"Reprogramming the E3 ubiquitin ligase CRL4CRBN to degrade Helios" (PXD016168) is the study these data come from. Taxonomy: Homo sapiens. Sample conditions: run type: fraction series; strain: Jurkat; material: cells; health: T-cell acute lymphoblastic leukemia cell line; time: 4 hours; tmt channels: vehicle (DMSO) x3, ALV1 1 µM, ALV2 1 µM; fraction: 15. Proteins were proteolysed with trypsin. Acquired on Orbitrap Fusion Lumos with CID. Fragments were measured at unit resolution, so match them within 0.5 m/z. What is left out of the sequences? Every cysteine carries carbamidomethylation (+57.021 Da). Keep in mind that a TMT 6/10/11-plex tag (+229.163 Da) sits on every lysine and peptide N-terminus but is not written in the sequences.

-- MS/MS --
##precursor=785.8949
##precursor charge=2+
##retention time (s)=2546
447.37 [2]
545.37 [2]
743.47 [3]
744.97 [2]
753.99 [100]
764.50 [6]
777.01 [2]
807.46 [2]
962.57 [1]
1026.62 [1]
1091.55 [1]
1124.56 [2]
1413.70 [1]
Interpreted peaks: 447.37 y2 +AK; 764.50 y5 +TSE; 545.37 b2 +WE; 807.46 b4 +M(ox)D; 1124.56 b7 +TSE
Peptide: WEM(ox)DTSEAK
Conf.: probable, 90%
Next best: -
Modifications: oxidation on M3; Formula: C62[13C]8H109N13[15N]2O23S; Theoretical neutral mass: 1569.7751 Da; Precursor error: +0.1 ppm; Matched intensity: 11%; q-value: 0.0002; Organism: Homo sapiens